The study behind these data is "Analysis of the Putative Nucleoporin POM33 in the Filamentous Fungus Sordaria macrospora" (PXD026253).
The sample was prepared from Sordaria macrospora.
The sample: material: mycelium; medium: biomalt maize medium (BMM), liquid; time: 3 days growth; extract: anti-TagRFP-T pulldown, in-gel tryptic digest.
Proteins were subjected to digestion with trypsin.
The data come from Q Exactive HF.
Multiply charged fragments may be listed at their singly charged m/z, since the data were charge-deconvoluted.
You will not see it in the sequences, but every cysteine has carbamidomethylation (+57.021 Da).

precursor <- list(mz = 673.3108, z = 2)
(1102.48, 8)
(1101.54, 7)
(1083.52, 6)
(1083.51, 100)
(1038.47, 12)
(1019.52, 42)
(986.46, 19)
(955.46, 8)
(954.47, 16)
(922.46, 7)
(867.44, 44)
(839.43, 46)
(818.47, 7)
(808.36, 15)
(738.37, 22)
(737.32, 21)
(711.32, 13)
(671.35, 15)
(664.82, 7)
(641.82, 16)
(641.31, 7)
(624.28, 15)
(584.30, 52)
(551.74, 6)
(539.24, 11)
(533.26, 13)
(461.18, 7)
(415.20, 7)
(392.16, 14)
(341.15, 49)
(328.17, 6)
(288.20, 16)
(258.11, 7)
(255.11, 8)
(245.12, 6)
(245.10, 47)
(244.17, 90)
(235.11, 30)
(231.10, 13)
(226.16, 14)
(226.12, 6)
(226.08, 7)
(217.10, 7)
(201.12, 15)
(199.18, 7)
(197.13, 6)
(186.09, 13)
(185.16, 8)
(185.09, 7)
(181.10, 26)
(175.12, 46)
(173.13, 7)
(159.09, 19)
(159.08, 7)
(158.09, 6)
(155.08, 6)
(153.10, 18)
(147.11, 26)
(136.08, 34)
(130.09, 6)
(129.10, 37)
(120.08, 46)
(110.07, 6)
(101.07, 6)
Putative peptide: M[+15.9949]PFSPWPQDPK
How sure: 90%
Modified residues: oxidation on M1
Chemical formula: C63H88N14O17S
Calculated monoisotopic mass: 1344.6173 Da
Bond coverage: 6 of 10
Protein: Methyltransferase (SMACR_02092, A0A8S8ZKD6)
Residues: 324-334
Residues whose order the peaks leave open: M1-P2, P5-W6, P7-D9
Assignments: 101.07 = Q immonium; 120.08 = F immonium; 129.10 = y1-18; 130.09 = y1-17; 147.11 = y1; 159.09 = W immonium; 181.10 = b2-64; 217.10 = a2; 226.16 = y2-18; 244.17 = y2; 245.10 = b2; 328.17 = b3-64; 341.15 = internal PQD; 392.16 = b3; 415.20 = b4-64; 461.18 = b4-18; 584.30 = y5; 624.28 = internal PWPQD; 641.31 = precursor-64^2; 867.44 = y7; 954.47 = y8; 1038.47 = b9-64; 1083.52 = y9-18; 1101.54 = y9; 1102.48 = b9